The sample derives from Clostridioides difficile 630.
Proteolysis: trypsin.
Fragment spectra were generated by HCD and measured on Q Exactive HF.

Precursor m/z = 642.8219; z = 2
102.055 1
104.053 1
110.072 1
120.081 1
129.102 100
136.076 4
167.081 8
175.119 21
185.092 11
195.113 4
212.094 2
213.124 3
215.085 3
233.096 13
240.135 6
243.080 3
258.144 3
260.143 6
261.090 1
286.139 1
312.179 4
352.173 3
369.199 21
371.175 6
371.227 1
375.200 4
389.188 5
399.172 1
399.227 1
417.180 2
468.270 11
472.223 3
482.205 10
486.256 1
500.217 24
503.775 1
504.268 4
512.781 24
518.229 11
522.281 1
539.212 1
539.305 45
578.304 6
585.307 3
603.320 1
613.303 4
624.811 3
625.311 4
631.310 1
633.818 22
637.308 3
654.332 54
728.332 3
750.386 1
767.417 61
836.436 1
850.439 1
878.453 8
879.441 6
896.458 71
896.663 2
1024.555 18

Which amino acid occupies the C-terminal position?
Arginine, written R.

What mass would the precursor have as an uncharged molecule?
1283.629 Da. Working: subtract the proton mass 1.00728 from the m/z, then multiply by 2.

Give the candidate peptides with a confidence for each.
1) EMKEIDAVGHR, probability 99%

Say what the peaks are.
a(1) = 102.055, imm M = 104.053, imm H = 110.072, y(1) = 175.119, a(2) = 233.096, int. KE-H2O = 240.135, b(2)-H2O = 243.080, int. KE = 258.144, int. MK = 260.143, b(2) = 261.090, int. DAV = 286.139, y(2) = 312.179, y(3)-NH3 = 352.173, y(3) = 369.199, b(3)-H2O = 371.175, int. KEI = 371.227, b(3) = 389.188, int. IDAV = 399.227, y(4) = 468.270, int. KEID = 486.256, b(4)-H2O = 500.217, y(9)-H2O++ = 503.775, y(9)-NH3++ = 504.268, y(9)++ = 512.781, b(4) = 518.229, y(5)-NH3 = 522.281, y(5) = 539.305, y(10)++ = 578.304, a(5) = 603.320, b(5)-H2O = 613.303, b(5) = 631.310, p-H2O++ = 633.818, y(6)-NH3 = 637.308, y(6) = 654.332, b(6)-H2O = 728.332, y(7)-NH3 = 750.386, y(7) = 767.417, y(8)-H2O = 878.453, y(8)-NH3 = 879.441, y(8) = 896.458, y(9) = 1024.555